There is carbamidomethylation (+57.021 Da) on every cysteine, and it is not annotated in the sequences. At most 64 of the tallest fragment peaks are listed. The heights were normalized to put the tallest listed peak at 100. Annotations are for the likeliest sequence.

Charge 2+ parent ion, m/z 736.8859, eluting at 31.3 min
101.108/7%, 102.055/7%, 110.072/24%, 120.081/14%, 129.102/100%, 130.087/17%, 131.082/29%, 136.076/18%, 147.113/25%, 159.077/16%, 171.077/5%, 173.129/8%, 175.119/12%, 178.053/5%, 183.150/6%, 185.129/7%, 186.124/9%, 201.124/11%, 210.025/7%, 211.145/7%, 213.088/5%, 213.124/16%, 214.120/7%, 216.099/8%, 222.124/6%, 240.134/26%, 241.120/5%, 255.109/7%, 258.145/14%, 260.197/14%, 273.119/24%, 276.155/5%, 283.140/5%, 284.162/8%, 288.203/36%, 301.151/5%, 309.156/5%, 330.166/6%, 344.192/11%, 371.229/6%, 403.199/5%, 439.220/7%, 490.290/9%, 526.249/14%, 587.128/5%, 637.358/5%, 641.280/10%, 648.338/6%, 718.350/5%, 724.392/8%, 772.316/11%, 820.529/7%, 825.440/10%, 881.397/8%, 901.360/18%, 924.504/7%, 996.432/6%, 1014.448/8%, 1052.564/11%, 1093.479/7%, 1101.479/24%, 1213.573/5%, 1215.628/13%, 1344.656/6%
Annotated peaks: 147.113 y1, 260.197 y2, 490.290 y4, 637.358 y5, 724.392 y6, 825.440 y7, 924.504 y8, 1052.564 y10, 1215.628 y11, 1344.656 y12, 258.145 b2, 648.338 b6, 1213.573 b11, 129.102 y1-H2O, 130.087 y1-NH3, 371.229 y3-H2O, 240.134 b2-H2O, 241.120 b2-NH3, 403.199 b3-H2O, 101.108 a1, 102.055 imm(E), 120.081 imm(F), 136.076 imm(Y)
Peptide call: KEYGAVTSFTELK (secure, 99%)
Elemental formula: C67H105N15O22; Precursor error: +0.9 ppm; Share of listed intensity explained: 44%; Cleavages seen: 10 of 12; Taxon: Homo sapiens; Precursor neutral mass: 1471.757 Da

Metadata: Species sampled: Homo sapiens. Experimental condition: material: ejaculated spermatozoa. The proteins had been digested by trypsin. How were the ions fragmented? By HCD.